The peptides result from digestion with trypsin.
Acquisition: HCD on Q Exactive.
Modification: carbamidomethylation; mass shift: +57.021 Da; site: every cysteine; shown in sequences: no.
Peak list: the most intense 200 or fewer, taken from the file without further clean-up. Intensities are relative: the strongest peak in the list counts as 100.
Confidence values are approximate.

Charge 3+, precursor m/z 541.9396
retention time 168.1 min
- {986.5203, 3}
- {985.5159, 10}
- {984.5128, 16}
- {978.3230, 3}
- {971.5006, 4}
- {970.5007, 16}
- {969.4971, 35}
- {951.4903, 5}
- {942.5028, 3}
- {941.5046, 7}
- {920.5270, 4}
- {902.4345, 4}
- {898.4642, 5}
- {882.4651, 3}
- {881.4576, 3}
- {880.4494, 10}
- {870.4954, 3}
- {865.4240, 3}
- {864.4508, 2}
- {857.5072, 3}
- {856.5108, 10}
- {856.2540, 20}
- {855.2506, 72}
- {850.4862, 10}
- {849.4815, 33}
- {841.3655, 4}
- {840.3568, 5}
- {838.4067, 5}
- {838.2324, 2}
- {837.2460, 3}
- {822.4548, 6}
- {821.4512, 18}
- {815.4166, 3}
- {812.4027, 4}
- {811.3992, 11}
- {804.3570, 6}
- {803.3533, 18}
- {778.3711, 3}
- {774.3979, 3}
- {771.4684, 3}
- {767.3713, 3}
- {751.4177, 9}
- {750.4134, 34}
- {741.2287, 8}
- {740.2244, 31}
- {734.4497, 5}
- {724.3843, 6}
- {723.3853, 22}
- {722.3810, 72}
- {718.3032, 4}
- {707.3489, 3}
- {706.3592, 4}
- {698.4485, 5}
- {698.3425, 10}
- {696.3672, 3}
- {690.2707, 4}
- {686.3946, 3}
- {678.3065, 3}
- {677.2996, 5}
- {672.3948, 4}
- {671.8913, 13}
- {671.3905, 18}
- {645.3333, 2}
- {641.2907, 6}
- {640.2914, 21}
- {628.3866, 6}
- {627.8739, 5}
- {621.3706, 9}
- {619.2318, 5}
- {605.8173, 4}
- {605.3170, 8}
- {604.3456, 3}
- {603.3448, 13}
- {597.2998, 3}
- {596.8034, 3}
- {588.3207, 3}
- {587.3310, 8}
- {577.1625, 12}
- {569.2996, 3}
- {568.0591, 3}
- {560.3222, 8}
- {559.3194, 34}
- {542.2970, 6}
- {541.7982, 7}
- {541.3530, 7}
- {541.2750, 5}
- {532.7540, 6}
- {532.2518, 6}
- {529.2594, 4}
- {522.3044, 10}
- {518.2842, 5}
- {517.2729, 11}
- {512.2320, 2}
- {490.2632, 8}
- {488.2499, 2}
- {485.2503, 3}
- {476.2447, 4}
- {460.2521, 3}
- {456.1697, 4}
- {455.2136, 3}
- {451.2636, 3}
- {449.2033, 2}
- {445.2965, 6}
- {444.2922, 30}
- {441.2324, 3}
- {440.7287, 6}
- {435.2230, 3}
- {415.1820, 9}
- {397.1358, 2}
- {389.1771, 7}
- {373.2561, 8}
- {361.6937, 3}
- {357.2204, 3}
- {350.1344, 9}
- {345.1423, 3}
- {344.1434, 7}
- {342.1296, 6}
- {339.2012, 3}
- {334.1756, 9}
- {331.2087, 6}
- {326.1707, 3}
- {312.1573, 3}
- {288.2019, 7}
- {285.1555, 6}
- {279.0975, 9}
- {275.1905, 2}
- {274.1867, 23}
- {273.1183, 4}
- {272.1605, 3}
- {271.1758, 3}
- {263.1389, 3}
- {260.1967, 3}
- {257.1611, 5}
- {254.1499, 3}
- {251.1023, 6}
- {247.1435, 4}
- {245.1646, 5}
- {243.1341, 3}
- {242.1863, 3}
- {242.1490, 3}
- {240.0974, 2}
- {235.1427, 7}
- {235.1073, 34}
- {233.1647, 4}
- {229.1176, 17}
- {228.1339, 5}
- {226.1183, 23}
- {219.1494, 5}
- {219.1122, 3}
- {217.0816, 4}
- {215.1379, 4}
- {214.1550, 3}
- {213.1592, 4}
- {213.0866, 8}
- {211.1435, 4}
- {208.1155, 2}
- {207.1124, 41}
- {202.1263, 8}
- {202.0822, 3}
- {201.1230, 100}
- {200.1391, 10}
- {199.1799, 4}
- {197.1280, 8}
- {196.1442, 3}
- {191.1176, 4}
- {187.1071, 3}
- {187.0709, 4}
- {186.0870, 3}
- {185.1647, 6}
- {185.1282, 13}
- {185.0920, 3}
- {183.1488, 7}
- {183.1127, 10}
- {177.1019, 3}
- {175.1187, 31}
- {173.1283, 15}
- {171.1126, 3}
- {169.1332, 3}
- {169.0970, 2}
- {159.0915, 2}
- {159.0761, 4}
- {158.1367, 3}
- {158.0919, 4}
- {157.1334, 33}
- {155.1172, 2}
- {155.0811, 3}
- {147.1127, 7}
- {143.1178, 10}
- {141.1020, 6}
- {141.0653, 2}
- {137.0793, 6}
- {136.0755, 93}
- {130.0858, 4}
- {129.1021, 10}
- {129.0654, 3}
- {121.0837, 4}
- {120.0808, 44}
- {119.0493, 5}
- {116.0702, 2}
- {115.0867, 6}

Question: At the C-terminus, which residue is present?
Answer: That is arginine (R).

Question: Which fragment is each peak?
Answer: 175.1187: y1; 274.1867: y2; 373.2561: y3; 444.2922: y4; 559.3194: y5; 722.3810: y6; 361.6937: y6++; 821.4512: y7; 984.5128: y8; 605.3170: y10++; 185.1282: b2; 415.1820: b4; 512.2320: b5; 640.2914: b6; 803.3533: b7; 158.0919: y1-NH3; 257.1611: y2-NH3; 596.8034: y10-NH3++; 157.1334: a2; 272.1605: a3; 812.4027: precursor++; 344.1434: int IDD; 449.2033: int VYDA; 456.1697: int DDPQ; 488.2499: int PQYV; 136.0755: immonium Y; 137.0793: immonium Y M+1; 158.1367: a2 M+1; 275.1905: y2 M+1; 445.2965: y4 M+1; 560.3222: y5 M+1; 597.2998: y10-NH3++ M+1; 605.8173: y10++ M+1; 641.2907: b6 M+1; 723.3853: y6 M+1; 724.3843: y6 M+2; 804.3570: b7 M+1; 822.4548: y7 M+1; 985.5159: y8 M+1; 986.5203: y8 M+2

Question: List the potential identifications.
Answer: {"AIDDPQYVYDAVVR": 0.99}
Likely also present: YADLVAYLR [z=2] - 235.1073: b2; 288.2019: y2; 350.1344: b3; 451.2636: y3; 522.3044: y4; 621.3706: y5; 734.4497: y6; 849.4815: y7